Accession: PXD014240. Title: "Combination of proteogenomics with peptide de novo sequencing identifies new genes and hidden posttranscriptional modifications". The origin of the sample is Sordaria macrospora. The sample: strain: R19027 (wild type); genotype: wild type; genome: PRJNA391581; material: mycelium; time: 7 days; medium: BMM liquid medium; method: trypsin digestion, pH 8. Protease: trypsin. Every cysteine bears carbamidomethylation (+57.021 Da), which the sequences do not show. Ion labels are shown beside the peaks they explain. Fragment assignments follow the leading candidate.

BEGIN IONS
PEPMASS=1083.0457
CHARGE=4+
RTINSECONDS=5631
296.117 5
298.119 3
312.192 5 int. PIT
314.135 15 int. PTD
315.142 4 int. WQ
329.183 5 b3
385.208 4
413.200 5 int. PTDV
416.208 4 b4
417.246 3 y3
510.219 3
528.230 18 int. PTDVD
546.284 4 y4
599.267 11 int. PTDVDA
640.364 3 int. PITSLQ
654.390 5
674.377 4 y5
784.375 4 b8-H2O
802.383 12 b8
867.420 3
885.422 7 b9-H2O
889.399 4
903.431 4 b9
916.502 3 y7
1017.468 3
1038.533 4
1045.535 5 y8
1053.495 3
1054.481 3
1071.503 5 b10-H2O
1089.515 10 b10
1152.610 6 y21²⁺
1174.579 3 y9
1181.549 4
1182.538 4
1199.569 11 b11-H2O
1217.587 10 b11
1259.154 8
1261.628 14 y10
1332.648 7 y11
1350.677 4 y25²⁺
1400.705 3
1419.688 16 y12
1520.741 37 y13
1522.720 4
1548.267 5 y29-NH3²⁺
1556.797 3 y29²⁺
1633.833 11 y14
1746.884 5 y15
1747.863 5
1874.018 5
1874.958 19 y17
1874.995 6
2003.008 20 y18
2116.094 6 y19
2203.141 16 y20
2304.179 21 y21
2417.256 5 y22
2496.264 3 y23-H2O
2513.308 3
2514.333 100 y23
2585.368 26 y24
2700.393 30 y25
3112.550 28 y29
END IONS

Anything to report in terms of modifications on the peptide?
No.

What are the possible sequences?
TVQSPTSTTWQPTDVDAPITSLQGALITSASEEEIKEIER
Confidence: very high, 99%